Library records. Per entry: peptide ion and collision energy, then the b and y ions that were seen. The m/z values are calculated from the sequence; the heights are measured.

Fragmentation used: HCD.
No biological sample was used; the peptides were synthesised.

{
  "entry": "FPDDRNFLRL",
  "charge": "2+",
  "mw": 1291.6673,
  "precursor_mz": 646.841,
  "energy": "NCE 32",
  "moz": [132.102, 245.128, 288.203, 360.155, 373.167, 409.753, 467.267, 475.182, 524.780, 548.355, 573.307, 581.294, 631.283, 662.398, 745.326, 892.395, 1005.479],
  "rel": [6, 4, 6, 2, 2, 57, 100, 2, 21, 7, 19, 27, 4, 10, 3, 4, 8],
  "annotation": ["y1", "b2", "y2", "b3", "b6^2+", "y6^2+", "y7^2+", "b4", "y8^2+", "y4", "y9^2+", "b9^2+", "b5", "y5", "b6", "b7", "b8"]
}

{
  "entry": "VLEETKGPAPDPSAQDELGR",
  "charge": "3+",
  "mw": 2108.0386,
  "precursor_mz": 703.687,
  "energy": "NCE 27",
  "moz": [213.160, 232.140, 342.202, 345.224, 359.180, 463.253, 471.245, 474.267, 486.741, 569.293, 572.293, 589.294, 592.781, 661.335, 676.826, 700.388, 705.336, 717.353, 757.409, 769.384, 788.390, 819.908, 875.422, 884.429, 948.950, 972.474, 1005.492, 1087.501, 1137.579, 1184.554, 1352.644, 1409.666],
  "rel": [39, 3, 7, 3, 2, 1, 3, 6, 54, 3, 3, 10, 25, 1, 1, 1, 7, 14, 2, 6, 11, 14, 15, 25, 100, 43, 15, 5, 14, 7, 2, 5],
  "annotation": ["b2", "y2", "b3", "y3", "y6^2+", "b9^2+", "b4", "y4", "y9^2+", "b11^2+", "b5", "y5", "y11^2+", "b13^2+", "y13^2+", "b6", "y14^2+", "y6", "b7", "y15^2+", "y7", "y16^2+", "y8", "y17^2+", "y18^2+", "y9", "y19^2+", "y10", "b11", "y11", "y13", "y14"]
}

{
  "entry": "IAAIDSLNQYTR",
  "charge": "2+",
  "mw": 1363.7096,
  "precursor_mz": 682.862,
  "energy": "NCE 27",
  "moz": [175.119, 185.128, 256.166, 276.167, 369.250, 439.230, 441.227, 484.277, 498.741, 555.283, 567.289, 571.309, 590.801, 626.320, 681.331, 684.393, 794.416, 881.448, 926.494, 996.474, 1109.559, 1180.596, 1251.633],
  "rel": [5, 57, 69, 8, 8, 9, 1, 6, 1, 5, 8, 4, 5, 3, 31, 1, 14, 34, 1, 100, 28, 34, 11],
  "annotation": ["y1", "b2", "b3", "y2", "b4", "y3", "y7^2+", "b5", "y8^2+", "y9^2+", "y4", "b6", "y10^2+", "y11^2+", "y5", "b7", "y6", "y7", "b9", "y8", "y9", "y10", "y11"]
}

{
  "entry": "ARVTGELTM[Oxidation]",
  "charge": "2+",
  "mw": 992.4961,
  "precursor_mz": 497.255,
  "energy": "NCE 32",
  "moz": [166.053, 228.146, 267.101, 327.214, 380.185, 414.732, 428.262, 485.283, 614.326, 727.410, 828.457],
  "rel": [100, 3, 48, 2, 2, 5, 4, 5, 79, 40, 24],
  "annotation": ["y1", "b2", "y2", "b3", "y3", "b8^2+", "b4", "b5", "b6", "b7", "b8"]
}

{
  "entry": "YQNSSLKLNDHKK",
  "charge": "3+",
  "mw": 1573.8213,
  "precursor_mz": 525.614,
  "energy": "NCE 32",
  "moz": [147.113, 275.208, 292.129, 406.172, 412.267, 441.761, 498.303, 527.294, 541.819, 582.288, 585.336, 641.337, 642.357, 706.386, 714.865, 754.421, 882.516, 995.600, 1082.632],
  "rel": [8, 9, 29, 3, 21, 4, 2, 4, 10, 1, 19, 12, 100, 23, 3, 20, 10, 4, 3],
  "annotation": ["y1", "y2", "b2", "b3", "y3", "y7^2+", "y8^2+", "y4", "y9^2+", "b10^2+", "y10^2+", "y5", "y11^2+", "y12^2+", "b12^2+", "y6", "y7", "y8", "y9"]
}

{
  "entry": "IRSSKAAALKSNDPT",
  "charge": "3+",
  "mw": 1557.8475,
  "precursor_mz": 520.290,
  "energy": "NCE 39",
  "moz": [120.066, 217.118, 270.192, 286.679, 322.198, 331.161, 332.145, 357.224, 357.716, 393.235, 444.257, 449.777, 513.825, 557.341, 572.352, 614.362, 643.389, 661.315, 671.875, 714.426, 774.399, 785.463, 845.436, 898.547, 1026.642],
  "rel": [3, 100, 8, 4, 28, 2, 4, 3, 17, 10, 14, 12, 16, 12, 36, 20, 15, 7, 22, 12, 4, 21, 3, 23, 3],
  "annotation": ["y1", "y2", "b2", "b5^2+", "b6^2+", "y6^2+", "y3", "b3", "b7^2+", "b8^2+", "b4", "b9^2+", "b10^2+", "b11^2+", "b5", "b12^2+", "b6", "y6", "b13^2+", "b7", "y7", "b8", "y8", "b9", "b10"]
}

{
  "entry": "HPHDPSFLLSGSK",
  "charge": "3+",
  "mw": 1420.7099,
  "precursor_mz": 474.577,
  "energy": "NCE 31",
  "moz": [147.113, 186.593, 234.145, 235.119, 244.106, 246.145, 291.166, 292.632, 302.687, 336.148, 372.178, 378.198, 409.683, 466.225, 468.263, 487.205, 491.282, 584.258, 594.306, 594.793, 604.366, 642.833, 671.290, 751.435, 818.358, 838.467, 931.442, 935.520, 1050.547],
  "rel": [21, 6, 15, 45, 31, 2, 30, 18, 2, 27, 8, 88, 13, 10, 11, 36, 100, 11, 3, 2, 62, 2, 19, 43, 32, 21, 10, 14, 3],
  "annotation": ["y1", "b3^2+", "y2", "b2", "b4^2+", "y5^2+", "y3", "b5^2+", "y6^2+", "b6^2+", "b3", "y4", "b7^2+", "b8^2+", "y9^2+", "b4", "y5", "b5", "y11^2+", "b11^2+", "y6", "y12^2+", "b6", "y7", "b7", "y8", "b8", "y9", "y10"]
}

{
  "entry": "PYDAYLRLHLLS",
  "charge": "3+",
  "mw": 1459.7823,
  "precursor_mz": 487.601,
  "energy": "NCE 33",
  "moz": [106.050, 110.071, 219.134, 261.123, 376.150, 440.222, 447.187, 469.277, 496.764, 565.293, 600.840, 610.251, 621.835, 682.372, 738.462, 851.546, 879.436, 992.520, 1014.609, 1085.647, 1129.579, 1200.674],
  "rel": [7, 36, 22, 15, 15, 11, 7, 2, 14, 100, 5, 3, 14, 5, 2, 2, 4, 13, 2, 2, 6, 1],
  "annotation": ["y1", "immonium H", "y2", "b2", "b3", "b7^2+", "b4", "y4", "b8^2+", "b9^2+", "y10^2+", "b5", "b10^2+", "y11^2+", "y6", "y7", "b7", "b8", "y8", "y9", "b9", "y10"]
}

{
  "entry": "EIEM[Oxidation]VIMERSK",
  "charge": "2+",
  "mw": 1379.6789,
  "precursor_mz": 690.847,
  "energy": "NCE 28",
  "moz": [147.113, 234.145, 243.134, 372.177, 390.246, 505.262, 519.212, 519.289, 569.783, 618.280, 626.325, 650.329, 731.364, 763.413, 862.482, 991.448, 1009.517, 1138.559, 1234.581],
  "rel": [3, 8, 32, 12, 16, 16, 11, 19, 47, 14, 11, 100, 3, 76, 36, 2, 17, 25, 3],
  "annotation": ["y1", "y2", "b2", "b3", "y3", "y8^2+", "b4", "y4", "y9^2+", "b5", "y10^2+", "y5", "b6", "y6", "y7", "b8", "y8", "y9", "b10"]
}

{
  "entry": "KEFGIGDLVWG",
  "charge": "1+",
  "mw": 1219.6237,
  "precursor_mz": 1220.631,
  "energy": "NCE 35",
  "moz": [258.145, 262.119, 361.187, 405.213, 462.235, 575.319, 589.298, 632.340, 747.367, 759.404, 816.425, 860.451, 959.520, 963.493, 1145.599],
  "rel": [31, 11, 4, 24, 26, 97, 9, 27, 94, 1, 2, 78, 100, 3, 22],
  "annotation": ["b2", "y2", "y3", "b3", "b4", "b5", "y5", "b6", "b7", "y7", "y8", "b8", "b9", "y9", "b10"]
}

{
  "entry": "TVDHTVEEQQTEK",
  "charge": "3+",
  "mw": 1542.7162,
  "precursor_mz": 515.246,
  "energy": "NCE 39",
  "moz": [147.113, 201.123, 276.155, 277.632, 377.203, 453.209, 505.262, 554.257, 633.320, 653.325, 762.363, 782.368, 891.405, 911.411, 990.474, 1039.469, 1091.521],
  "rel": [100, 58, 41, 5, 89, 88, 45, 84, 26, 35, 45, 40, 37, 16, 31, 6, 30],
  "annotation": ["y1", "b2", "y2", "b5^2+", "y3", "b4", "y4", "b5", "y5", "b6", "y6", "b7", "y7", "b8", "y8", "b9", "y9"]
}